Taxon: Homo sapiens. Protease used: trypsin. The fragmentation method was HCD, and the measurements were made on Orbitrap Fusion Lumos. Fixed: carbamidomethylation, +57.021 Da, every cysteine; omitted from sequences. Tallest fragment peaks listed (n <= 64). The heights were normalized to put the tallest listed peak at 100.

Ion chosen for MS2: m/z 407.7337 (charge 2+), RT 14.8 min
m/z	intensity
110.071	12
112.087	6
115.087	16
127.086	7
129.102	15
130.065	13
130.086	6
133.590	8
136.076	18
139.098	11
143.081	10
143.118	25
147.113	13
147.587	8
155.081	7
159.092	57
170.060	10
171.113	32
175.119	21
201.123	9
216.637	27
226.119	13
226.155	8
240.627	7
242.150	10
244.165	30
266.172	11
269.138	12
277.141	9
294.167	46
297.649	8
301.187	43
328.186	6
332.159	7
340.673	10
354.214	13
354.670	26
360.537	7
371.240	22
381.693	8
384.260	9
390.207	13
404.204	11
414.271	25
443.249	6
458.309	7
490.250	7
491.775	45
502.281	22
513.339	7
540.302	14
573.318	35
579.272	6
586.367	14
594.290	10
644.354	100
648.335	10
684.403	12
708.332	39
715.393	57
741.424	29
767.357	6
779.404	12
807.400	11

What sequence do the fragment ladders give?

The precursor, m/z 407.7337 with charge state 2+, has neutral mass 813.453 Da.

y ions, from the C-terminus, starting at water plus a proton (19.018):
y1 175.119: +156.101 = R
y3 371.240: +196.121 = a mass that would fit P + V
y4 502.281: +131.041 = M
y5 573.318: +71.037 = A
y6 644.354: +71.036 = A
y7 715.393: +71.039 = A
The gap from the last y ion to the whole peptide (MH+) is 99.07, which corresponds to V

b series, N-terminal residue first, counted from a proton (1.007):
b2 171.113: +170.106 = a mass that would fit A + V, or G + L/I
b3 242.150: +71.037 = A

The steps fix VAAAM<196.121>R, where a mass stands for residues that they leave open.

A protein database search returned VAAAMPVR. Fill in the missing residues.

PV weighs 196.121, for the gap of 196.121.
Total: 813.453 Da calculated, 813.453 Da from the precursor.

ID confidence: very high
Fragment matches:
* 175.119 = y1
* 371.240 = y3
* 502.281 = y4
* 573.318 = y5
* 644.354 = y6
* 715.393 = y7
* 171.113 = b2
* 242.150 = b3
* 354.214 = y3-NH3
* 143.118 = a2
* 112.087 = immonium R-NH3
Likely interfering peptide: RHWGGNVLGPK/3 at m/z 407.56, with y1 147.113, y2 244.165, b2 294.167, y3 301.187, y4 414.271, y5 513.339, b5 594.290, y7 684.403, b6 708.332, y8 741.424, b7 807.400